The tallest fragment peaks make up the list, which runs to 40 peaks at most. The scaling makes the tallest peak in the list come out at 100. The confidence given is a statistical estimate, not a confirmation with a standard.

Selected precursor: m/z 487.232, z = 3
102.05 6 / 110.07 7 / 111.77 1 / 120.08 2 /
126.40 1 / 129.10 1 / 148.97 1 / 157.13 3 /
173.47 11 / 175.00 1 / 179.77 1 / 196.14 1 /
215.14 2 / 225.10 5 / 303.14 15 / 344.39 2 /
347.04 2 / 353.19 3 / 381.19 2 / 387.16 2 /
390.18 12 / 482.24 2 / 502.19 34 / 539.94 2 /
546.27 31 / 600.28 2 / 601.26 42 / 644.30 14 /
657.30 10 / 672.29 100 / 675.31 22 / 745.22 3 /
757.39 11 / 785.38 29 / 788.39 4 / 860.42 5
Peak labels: 303.14 y2 +HF; 390.18 y3 +S; 546.27 y5 +GV; 675.31 y6 +E; 788.39 y7 +L; 387.16 b3 +DRD; 502.19 b4 +D; 601.26 b5 +V; 672.29 b6 +A; 785.38 b7 +L; 657.30 y6-18; 644.30 a6; 757.39 a7; 225.10 internal SH; 381.19 internal GVSH; 102.05 immonium E; 110.07 immonium H; 120.08 immonium F
Best hit: DRDDVALEGVSHF
Assignment confidence: high, 99%
Runners-up: none
Modified residues: none; Molecular formula: C62H94N18O23; Matched intensity: 88%; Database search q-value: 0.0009; Protein: Ferritin light chain (FTL, P02792); Residues: 39-51; Species: Homo sapiens; Measured neutral mass: 1458.674 Da

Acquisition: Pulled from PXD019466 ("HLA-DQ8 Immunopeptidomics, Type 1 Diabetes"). The analysed material came from Homo sapiens. Sample preparation did not include digestion with a protease. Spectra were acquired on Orbitrap Fusion.